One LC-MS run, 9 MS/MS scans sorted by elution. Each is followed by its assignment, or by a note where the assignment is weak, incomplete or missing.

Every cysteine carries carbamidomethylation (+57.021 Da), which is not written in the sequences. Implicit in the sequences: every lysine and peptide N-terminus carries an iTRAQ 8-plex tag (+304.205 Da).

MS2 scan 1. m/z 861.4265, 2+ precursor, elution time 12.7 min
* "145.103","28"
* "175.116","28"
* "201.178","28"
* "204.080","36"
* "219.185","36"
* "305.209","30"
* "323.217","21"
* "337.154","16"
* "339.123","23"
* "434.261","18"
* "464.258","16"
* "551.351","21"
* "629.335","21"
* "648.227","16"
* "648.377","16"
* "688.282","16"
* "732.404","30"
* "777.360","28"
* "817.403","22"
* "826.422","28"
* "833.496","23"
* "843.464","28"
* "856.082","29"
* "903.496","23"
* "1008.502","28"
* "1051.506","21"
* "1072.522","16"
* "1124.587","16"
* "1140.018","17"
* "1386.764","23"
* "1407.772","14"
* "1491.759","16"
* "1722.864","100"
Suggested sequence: unassigned
Precursor neutral mass: 1720.838 Da

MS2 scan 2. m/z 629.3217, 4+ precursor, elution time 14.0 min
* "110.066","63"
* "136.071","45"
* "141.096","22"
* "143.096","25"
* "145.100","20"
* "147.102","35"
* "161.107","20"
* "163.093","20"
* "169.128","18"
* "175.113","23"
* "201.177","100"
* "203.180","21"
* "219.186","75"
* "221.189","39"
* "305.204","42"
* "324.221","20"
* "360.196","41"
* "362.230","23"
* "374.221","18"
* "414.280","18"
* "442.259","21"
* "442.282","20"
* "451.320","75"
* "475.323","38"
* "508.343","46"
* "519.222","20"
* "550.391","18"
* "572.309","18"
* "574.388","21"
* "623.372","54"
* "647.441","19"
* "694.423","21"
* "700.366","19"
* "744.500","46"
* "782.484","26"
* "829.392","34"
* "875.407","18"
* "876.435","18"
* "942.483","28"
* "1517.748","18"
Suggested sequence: unknown
Precursor neutral mass: 2513.258 Da

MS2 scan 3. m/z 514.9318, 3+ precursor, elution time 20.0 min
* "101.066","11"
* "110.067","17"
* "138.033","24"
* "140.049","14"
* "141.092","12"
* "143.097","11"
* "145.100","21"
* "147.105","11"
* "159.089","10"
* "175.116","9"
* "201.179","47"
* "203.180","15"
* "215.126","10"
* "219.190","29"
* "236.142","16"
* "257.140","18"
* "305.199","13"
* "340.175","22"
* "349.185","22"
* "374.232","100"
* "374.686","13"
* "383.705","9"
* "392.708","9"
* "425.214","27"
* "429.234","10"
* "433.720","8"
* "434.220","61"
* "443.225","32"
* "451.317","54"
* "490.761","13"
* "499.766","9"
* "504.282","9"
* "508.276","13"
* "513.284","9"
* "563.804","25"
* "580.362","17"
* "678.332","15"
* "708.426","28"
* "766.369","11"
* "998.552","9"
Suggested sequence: SDGGGVFDITDR [weak]
Precursor neutral mass: 1541.774 Da
Ion assignments: b5 (678.332), y6-H2O²⁺ (374.686), y6 (766.369), y4 (504.282), y1 (175.116)

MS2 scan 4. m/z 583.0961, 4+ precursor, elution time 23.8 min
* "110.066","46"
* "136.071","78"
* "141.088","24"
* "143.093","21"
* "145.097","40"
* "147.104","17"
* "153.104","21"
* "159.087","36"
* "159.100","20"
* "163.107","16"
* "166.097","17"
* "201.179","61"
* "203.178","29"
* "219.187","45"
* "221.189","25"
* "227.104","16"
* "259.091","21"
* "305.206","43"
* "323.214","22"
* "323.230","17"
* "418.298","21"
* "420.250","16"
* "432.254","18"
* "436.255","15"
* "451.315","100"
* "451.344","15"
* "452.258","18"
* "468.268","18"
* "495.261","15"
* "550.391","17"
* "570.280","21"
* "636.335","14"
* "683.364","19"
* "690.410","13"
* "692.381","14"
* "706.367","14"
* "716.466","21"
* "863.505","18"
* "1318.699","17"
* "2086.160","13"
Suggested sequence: RTRGGVGGTDGFLNSVK [weak]
Precursor neutral mass: 2328.355 Da
Ion assignments: y1 (451.315), y2 (550.391), b11 (1318.699)

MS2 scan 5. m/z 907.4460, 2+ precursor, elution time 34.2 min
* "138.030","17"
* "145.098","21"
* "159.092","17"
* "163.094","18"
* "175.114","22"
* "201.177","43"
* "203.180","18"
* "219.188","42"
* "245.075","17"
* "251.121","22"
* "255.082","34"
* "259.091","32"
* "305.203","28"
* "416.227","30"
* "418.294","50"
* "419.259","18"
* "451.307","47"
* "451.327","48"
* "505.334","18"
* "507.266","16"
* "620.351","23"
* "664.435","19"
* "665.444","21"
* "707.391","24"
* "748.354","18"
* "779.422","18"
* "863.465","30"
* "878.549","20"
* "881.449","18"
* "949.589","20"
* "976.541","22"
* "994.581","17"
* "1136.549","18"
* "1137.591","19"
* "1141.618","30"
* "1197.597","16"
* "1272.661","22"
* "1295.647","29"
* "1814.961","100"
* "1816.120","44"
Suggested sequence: no reliable match
Precursor neutral mass: 1812.877 Da

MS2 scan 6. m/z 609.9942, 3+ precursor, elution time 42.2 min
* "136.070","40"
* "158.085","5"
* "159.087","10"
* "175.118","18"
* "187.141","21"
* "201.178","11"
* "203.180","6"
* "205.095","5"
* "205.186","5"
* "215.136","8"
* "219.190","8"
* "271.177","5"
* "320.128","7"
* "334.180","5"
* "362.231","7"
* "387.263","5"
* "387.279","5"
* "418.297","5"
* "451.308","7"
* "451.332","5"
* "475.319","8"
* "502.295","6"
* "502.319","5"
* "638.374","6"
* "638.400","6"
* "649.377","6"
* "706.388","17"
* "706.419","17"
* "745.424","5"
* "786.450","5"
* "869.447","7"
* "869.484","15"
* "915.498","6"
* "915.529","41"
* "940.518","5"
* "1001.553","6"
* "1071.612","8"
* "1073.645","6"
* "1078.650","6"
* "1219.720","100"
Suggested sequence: LGYMNGDELAERR [weak]
Precursor neutral mass: 1826.961 Da
Ion assignments: y1 (175.118), b2 (475.319), b3 (638.374), b1 (418.297)

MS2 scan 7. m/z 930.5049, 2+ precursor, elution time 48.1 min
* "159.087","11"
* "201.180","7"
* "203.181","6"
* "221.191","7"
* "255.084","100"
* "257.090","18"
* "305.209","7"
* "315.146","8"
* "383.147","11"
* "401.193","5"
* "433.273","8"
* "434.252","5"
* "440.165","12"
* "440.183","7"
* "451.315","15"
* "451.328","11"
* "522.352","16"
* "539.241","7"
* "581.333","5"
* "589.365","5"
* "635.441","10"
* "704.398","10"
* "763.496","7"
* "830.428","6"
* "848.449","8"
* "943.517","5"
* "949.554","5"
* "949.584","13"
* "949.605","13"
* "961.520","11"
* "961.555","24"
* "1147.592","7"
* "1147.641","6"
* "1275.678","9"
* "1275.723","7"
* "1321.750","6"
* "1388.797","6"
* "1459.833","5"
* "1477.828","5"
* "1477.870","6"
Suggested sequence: unidentified
Precursor neutral mass: 1858.995 Da

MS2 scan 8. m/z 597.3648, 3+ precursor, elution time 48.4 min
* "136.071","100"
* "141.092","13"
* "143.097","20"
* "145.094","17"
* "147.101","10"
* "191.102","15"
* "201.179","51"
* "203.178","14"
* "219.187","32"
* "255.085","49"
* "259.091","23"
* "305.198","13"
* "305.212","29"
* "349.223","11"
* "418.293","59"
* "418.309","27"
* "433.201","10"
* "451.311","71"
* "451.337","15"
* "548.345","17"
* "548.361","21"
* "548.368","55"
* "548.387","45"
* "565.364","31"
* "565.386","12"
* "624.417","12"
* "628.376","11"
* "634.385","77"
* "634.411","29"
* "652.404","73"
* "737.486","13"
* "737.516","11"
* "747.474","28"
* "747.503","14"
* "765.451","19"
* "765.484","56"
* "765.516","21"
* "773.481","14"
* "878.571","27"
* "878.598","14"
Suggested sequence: LFSLLYSNPK [strong]
Formula: C71[13C]14H136N18[15N]2O21 | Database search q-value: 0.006 | Precursor neutral mass: 1789.073 Da
Ion assignments: b3-H2O (634.385), b3 (652.404), y1 (451.311), b1 (418.293), b4 (765.484), y2 (548.368), b2 (565.364), cleaved tag (305.212), b4-H2O (747.474), b5 (878.571), a4 (737.486)

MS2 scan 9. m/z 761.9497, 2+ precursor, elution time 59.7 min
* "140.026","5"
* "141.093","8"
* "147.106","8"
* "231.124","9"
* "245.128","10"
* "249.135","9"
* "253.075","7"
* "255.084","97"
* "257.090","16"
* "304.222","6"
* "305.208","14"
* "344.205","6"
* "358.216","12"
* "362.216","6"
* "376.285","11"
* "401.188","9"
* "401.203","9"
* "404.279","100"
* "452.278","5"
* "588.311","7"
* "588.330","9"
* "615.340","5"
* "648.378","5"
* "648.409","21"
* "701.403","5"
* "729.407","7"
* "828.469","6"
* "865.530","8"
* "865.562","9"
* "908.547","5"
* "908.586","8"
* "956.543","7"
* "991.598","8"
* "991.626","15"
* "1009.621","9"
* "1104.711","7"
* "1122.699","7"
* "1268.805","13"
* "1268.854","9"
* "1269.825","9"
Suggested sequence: no peptide assigned
Precursor neutral mass: 1521.885 Da

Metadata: Origin (species): Arachis hypogaea. Peptides were generated by digestion with trypsin. Acquired on TripleTOF 5600.